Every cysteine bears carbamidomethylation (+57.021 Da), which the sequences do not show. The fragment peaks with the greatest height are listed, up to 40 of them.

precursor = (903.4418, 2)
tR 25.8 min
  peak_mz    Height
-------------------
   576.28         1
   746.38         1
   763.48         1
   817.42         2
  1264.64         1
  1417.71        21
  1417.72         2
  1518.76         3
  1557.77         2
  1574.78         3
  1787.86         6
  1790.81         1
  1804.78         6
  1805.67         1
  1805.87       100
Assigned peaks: y_4 = 576.28; y_6 = 746.38; y_7 = 817.42; y_13 = 1417.71; y_14 = 1518.76; y_15-H2O = 1557.77; parent = 1805.87
Peptide call: TEGTPGPSYVAAVYEHK - 90%
Elemental formula: C81H120N20O27; Theoretical neutral mass: 1804.8632 Da; Backbone bonds with an ion: 5 of 16; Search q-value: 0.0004; Source protein: Biotinidase (LOC110496519, A0A8C7ULC0); Residues: 28-44; Precursor neutral mass: 1804.869 Da

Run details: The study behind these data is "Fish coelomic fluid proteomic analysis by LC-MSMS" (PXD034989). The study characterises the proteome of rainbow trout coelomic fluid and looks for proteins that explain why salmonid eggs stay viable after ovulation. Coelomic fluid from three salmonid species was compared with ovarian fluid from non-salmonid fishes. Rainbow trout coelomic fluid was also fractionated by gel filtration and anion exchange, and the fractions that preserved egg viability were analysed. Experimental condition: organism: Oncorhynchus mykiss. For digestion, trypsin was used. Acquired on timsTOF Pro.